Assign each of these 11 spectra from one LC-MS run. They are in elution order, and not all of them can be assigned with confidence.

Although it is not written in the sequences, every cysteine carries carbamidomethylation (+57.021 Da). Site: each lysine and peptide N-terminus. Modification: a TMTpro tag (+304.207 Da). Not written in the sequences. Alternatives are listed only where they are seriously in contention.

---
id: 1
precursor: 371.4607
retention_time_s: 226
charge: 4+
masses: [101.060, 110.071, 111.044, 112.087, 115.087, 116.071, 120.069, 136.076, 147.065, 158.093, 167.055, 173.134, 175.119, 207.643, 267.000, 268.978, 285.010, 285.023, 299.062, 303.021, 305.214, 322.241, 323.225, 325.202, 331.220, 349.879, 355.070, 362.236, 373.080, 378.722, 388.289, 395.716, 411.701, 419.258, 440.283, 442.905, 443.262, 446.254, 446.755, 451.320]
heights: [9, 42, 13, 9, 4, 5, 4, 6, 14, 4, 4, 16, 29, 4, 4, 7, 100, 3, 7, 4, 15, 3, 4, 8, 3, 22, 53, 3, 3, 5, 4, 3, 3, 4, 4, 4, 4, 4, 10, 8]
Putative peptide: no confident match

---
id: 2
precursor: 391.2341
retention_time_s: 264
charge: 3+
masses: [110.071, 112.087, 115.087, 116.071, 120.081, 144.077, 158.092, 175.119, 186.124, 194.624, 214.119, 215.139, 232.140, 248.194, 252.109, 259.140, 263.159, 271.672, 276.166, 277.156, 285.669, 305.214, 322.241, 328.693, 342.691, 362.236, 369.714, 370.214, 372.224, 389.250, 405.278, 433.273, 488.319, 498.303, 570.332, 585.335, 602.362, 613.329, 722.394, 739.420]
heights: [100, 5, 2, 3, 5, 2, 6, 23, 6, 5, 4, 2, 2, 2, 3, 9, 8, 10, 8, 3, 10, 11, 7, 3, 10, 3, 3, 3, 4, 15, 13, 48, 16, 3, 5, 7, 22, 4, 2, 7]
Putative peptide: QHNVLTR
Reliability: 95%
Other candidates: none close
Ions assigned: 175.119 is y_1 | 276.166 is y_2 | 389.250 is y_3 | 488.319 is y_4 | 602.362 is y_5 | 739.420 is y_6 | 370.214 is y_6^2+ | 433.273 is b_1 | 570.332 is b_2 | 285.669 is b_2^2+ | 342.691 is b_3^2+ | 158.092 is y_1-NH3 | 259.140 is y_2-NH3 | 372.224 is y_3-NH3 | 186.124 is y_3-H2O^2+ | 585.335 is y_5-NH3 | 722.394 is y_6-NH3 | 277.156 is b_2-NH3^2+ | 405.278 is a_1 | 214.119 is int. NV | 215.139 is int. LT | 252.109 is int. HN | 110.071 is imm H | 112.087 is imm R-NH3 | 305.214 is cleaved tag

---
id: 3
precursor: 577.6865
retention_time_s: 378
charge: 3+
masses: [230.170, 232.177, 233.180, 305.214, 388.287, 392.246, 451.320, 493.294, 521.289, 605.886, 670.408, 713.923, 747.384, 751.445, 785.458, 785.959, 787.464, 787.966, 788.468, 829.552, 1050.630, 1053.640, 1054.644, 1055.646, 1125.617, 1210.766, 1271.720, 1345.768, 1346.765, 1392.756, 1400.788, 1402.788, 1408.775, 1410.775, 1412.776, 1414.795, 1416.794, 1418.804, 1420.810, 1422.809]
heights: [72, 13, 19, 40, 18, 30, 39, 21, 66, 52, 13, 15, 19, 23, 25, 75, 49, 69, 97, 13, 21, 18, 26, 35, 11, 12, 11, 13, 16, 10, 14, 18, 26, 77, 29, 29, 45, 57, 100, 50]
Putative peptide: SEPETKK
Reliability: 70%
Other candidates: none close
Ions assigned: 451.320 is y_1 | 1210.766 is y_5 | 605.886 is y_5^2+ | 670.408 is y_6^2+ | 392.246 is b_1 | 521.289 is b_2 | 747.384 is b_4 | 493.294 is a_2 | 305.214 is cleaved tag

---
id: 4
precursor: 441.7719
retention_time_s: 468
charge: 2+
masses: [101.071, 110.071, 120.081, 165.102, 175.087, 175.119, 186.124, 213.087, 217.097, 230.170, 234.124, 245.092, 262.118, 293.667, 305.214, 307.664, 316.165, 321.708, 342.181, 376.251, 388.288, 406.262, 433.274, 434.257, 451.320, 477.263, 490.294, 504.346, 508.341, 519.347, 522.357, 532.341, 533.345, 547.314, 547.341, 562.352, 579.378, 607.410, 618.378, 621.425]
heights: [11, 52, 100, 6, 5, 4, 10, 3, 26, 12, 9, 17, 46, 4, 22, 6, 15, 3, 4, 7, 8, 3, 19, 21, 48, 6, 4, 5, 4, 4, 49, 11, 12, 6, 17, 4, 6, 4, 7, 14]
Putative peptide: unknown

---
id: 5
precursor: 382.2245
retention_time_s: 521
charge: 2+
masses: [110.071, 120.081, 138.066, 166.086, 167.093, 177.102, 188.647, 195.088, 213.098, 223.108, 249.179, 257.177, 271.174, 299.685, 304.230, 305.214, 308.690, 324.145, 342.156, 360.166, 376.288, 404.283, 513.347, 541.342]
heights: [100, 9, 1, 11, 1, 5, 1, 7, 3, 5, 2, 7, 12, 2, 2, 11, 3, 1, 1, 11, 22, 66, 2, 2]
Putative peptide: no reliable match

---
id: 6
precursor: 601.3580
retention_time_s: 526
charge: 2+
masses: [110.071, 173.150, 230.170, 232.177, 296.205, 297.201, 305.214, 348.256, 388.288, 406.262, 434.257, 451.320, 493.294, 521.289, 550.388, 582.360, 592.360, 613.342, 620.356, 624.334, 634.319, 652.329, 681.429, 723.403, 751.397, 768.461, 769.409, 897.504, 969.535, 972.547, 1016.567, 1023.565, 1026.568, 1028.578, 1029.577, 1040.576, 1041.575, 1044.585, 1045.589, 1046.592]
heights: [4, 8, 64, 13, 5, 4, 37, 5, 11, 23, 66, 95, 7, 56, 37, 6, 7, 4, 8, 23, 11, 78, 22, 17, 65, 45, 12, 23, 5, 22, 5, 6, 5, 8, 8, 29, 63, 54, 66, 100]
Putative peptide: unknown

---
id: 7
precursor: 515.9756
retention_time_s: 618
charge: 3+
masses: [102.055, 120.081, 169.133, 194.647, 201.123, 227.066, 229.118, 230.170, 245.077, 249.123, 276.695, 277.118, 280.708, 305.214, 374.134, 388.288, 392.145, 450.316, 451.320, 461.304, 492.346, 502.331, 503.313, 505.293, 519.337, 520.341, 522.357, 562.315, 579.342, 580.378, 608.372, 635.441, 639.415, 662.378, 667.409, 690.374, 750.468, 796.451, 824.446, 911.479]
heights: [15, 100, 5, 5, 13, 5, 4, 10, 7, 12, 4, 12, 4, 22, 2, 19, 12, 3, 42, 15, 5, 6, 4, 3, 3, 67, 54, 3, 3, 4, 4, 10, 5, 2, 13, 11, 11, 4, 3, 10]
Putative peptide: unknown

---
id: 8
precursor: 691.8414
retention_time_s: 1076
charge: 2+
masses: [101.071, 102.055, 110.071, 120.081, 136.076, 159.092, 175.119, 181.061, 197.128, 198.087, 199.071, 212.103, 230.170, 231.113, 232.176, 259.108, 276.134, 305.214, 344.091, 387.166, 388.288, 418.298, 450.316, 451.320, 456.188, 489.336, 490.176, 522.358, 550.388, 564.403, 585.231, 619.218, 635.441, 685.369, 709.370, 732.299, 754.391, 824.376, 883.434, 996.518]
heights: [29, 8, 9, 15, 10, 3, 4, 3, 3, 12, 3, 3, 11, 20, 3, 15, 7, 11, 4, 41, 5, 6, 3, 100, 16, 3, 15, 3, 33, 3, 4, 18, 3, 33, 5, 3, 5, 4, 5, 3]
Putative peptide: no peptide assigned

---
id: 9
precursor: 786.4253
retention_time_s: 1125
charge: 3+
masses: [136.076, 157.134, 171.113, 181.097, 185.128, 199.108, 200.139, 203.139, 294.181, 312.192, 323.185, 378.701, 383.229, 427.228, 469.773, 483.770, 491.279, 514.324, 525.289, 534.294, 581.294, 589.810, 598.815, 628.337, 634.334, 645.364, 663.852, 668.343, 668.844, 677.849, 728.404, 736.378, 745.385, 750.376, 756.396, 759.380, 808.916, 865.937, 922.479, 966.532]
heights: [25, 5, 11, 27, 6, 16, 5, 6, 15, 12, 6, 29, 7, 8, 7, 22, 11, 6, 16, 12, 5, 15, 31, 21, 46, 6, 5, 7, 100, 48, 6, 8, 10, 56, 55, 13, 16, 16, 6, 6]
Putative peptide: none found

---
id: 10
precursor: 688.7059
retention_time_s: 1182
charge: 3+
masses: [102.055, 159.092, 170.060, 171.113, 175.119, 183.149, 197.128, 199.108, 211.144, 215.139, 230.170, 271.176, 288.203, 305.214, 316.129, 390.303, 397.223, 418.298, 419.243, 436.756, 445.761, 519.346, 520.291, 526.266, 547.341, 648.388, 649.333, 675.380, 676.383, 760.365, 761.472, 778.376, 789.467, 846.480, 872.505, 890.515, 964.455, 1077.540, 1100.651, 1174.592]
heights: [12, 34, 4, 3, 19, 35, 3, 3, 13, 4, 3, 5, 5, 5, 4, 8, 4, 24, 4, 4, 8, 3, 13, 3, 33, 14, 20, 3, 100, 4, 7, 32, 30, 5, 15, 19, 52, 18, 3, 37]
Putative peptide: IEEITPLWEETMLR
Reliability: 99%
Other candidates: none close
Ions assigned: 175.119 is y_1 | 288.203 is y_2 | 419.243 is y_3 | 520.291 is y_4 | 649.333 is y_5 | 778.376 is y_6 | 964.455 is y_7 | 1077.540 is y_8 | 1174.592 is y_9 | 418.298 is b_1 | 547.341 is b_2 | 676.383 is b_3 | 789.467 is b_4 | 890.515 is b_5 | 1100.651 is b_7 | 271.176 is y_2-NH3 | 760.365 is y_6-H2O | 872.505 is b_5-H2O | 390.303 is a_1 | 519.346 is a_2 | 648.388 is a_3 | 761.472 is a_4 | 171.113 is int. TP-CO | 183.149 is int. PL-CO | 197.128 is int. IT-H2O | 199.108 is int. TP | 211.144 is int. PL | 215.139 is int. IT | 316.129 is int. WE | 397.223 is int. PLW | 526.266 is int. PLWE | 102.055 is imm E | 159.092 is imm W | 305.214 is cleaved tag

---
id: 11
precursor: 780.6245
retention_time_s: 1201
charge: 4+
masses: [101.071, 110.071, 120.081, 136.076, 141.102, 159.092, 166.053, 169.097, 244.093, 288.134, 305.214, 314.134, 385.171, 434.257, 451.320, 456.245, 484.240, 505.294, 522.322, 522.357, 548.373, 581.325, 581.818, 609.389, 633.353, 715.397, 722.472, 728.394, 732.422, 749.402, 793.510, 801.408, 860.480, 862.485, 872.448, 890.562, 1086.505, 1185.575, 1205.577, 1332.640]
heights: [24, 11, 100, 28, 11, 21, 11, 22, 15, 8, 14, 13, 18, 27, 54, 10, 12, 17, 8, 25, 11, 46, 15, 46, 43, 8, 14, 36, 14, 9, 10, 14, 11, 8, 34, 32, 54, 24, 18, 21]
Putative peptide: unknown

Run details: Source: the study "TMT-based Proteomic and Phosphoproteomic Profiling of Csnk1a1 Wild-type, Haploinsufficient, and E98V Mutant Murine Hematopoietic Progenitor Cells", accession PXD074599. The sample originates from Mus musculus. Protein digestion was performed with trypsin. MS instrument: Orbitrap Exploris 480 | fragmentation: HCD.